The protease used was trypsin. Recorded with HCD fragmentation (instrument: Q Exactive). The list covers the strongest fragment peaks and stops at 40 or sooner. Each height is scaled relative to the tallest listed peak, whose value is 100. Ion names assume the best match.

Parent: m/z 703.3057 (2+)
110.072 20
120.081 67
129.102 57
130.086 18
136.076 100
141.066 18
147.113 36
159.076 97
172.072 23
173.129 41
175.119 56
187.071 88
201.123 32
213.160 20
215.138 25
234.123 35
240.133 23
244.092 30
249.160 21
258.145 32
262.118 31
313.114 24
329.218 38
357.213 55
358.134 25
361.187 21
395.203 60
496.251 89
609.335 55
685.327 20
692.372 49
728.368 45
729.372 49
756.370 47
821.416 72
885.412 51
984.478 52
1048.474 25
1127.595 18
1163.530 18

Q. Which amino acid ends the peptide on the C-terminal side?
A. Arginine [R].

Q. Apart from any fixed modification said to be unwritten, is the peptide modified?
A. Modified: yes (oxidation on M7).

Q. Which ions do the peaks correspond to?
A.
y1+ +R: 175.119
y3+ +GY: 395.203
y4+ +T: 496.251
y5+ +I: 609.335
y6+ +M(+15.99): 756.370
y7+ +E: 885.412
y8+ +Y: 1048.474
b2+ +DA: 187.071
b3+ +G: 244.092
b4+ +N: 358.134
y6-CH4SO+: 692.372
y7-CH4SO+: 821.416
y8-CH4SO+: 984.478
a2+: 159.076
int. GN: 172.072
int. IT: 215.138
Imm-Y: 136.076

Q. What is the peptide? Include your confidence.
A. DAGNYEM(+15.99)ITGYR (confidence 0.99)

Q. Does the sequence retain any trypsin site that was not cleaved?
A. No.

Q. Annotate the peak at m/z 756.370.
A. The m/z 756.370 peak is y6+, meaning the last 6 residues (MITGYR), charge 1+.

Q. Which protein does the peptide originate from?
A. Glutamate dehydrogenase, mitochondrial (Gdh, P54385), residues 116 to 127.